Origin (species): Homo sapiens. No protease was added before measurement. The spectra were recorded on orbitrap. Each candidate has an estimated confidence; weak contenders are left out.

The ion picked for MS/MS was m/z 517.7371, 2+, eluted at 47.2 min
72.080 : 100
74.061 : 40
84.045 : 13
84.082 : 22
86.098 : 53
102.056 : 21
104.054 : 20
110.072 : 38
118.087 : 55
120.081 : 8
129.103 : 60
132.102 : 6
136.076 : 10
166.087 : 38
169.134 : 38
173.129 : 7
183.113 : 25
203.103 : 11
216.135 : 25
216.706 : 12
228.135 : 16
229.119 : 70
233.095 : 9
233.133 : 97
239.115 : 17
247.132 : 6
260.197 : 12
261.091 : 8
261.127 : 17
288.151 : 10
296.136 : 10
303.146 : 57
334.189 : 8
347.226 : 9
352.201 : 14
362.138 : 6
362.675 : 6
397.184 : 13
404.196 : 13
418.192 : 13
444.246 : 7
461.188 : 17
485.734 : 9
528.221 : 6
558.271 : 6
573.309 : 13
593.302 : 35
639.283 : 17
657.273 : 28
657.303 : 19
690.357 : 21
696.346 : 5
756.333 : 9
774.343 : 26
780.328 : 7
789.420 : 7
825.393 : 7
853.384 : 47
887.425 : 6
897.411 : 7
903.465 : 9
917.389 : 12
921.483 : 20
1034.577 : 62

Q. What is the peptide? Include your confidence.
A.
1) M[Oxidation]LGTHTMEV, probability 0.99

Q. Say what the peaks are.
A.
mz,ion
72.080,imm(V)
74.061,imm(T)
84.045,imm(E-H2O)
86.098,imm(L/I)
102.056,imm(E)
104.054,imm(M)
110.072,imm(H)
118.087,y1
229.119,y2-H2O
233.133,a2
247.132,y2
261.127,b2
296.136,internal GTH
362.138,internal TME
397.184,internal GTHT
485.734,prec-CH4SO(2+)
593.302,b6-CH4SO
639.283,b6-H2O
657.303,b6
756.333,y7-H2O
774.343,y7
853.384,b8-CH4SO
887.425,y8
917.389,b8